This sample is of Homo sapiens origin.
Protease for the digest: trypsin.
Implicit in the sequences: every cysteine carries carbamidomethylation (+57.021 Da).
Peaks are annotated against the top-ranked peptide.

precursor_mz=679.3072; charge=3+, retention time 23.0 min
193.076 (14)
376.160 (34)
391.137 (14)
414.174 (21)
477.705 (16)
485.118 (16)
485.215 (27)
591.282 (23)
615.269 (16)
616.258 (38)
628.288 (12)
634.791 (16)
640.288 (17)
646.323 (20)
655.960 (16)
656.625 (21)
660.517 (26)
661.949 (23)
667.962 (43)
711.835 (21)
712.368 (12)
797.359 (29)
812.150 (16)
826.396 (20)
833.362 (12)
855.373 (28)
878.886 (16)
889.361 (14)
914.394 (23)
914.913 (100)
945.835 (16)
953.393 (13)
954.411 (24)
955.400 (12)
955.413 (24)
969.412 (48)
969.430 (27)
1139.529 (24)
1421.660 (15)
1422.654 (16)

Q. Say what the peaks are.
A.
  376.160 y5-NH3++
  477.705 b10++
  485.215 y7++
  591.282 b12++
  634.791 b13++
  640.288 y4
  797.359 y14++
  855.373 y6
  878.886 y15++
  914.394 y16++
  954.411 b10
  955.413 b10 isotope
  969.412 y7
  1139.529 y9
  1421.660 y12
  1422.654 y12 isotope

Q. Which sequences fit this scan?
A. AHAYGDPNAGLNSQLHY[Phospho]K (confidence 99%)

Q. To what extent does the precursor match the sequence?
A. The error is +2.4 ppm, given a calculated m/z of 679.3056.